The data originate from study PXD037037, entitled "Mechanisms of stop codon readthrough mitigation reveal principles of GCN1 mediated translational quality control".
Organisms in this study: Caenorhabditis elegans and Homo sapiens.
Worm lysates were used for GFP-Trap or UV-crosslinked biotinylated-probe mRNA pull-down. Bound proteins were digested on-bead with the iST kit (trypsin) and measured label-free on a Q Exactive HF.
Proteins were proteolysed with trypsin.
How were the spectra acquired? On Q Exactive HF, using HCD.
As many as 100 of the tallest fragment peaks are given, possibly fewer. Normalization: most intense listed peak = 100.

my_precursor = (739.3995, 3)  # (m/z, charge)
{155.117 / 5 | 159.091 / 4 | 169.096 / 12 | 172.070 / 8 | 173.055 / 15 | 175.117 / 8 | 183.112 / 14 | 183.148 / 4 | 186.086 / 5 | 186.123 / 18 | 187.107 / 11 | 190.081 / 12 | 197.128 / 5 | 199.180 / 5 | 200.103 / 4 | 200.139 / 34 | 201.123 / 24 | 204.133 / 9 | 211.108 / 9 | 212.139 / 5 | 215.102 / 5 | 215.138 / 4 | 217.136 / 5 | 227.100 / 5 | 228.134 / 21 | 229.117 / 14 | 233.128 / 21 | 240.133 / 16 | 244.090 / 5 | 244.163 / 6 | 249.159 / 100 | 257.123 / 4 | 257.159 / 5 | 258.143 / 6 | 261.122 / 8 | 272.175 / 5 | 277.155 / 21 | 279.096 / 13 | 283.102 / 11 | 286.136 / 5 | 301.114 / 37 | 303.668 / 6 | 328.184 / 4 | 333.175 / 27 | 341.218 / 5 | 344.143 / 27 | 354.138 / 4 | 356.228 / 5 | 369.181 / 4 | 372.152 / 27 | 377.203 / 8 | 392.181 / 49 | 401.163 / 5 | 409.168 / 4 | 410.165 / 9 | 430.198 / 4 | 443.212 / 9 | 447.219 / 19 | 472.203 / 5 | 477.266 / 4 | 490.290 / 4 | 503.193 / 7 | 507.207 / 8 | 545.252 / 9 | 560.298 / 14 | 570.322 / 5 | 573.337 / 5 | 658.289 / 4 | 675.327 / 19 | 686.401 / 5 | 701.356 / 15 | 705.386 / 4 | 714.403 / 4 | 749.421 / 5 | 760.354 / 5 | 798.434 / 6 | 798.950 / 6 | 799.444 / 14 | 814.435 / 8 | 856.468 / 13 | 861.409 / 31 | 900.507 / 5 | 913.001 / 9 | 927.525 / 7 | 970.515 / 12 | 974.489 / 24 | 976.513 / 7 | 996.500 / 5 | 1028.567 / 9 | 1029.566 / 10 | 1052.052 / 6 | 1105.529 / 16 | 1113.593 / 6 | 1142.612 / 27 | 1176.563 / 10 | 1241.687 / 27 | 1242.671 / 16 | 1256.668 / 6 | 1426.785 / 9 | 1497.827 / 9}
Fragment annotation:
333.175 y3 +GEK
545.252 y5 +PD
701.356 y6 +R
814.435 y7 +I
927.525 y8 +L
1028.567 y9 +T
1142.612 y10 +N
1241.687 y11 +V
1426.785 y12 +K(cam)
1497.827 y13 +A
749.421 y13++
798.950 y14++ +V
856.468 y15++ +D
913.001 y16++ +I
970.515 y17++ +D
1052.052 y18++ +Y
277.155 b2 +LY
392.181 b3 +D
258.143 y2-H2O
430.198 y4-H2O
705.386 y12-NH3++
249.159 a2
286.136 DVA internal
328.184 IDV internal
344.143 DID internal
356.228 VAK(cam) internal
443.212 DIDV internal
507.207 YDID internal
1029.566 y9 M+1
Interpretation: LYDIDVAK(cam)VNTLIRPDGEK
Confidence: high
PTMs: carbamidomethylation on K8 | Theoretical neutral mass: 2215.1848 Da | Matched intensity: 39% | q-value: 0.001 | From protein: Large ribosomal subunit protein uL23 (RPL23A, P62750) | Residues: 116-134 | Species: Homo sapiens | Order not shown by the fragments: P15-D16, G17-K19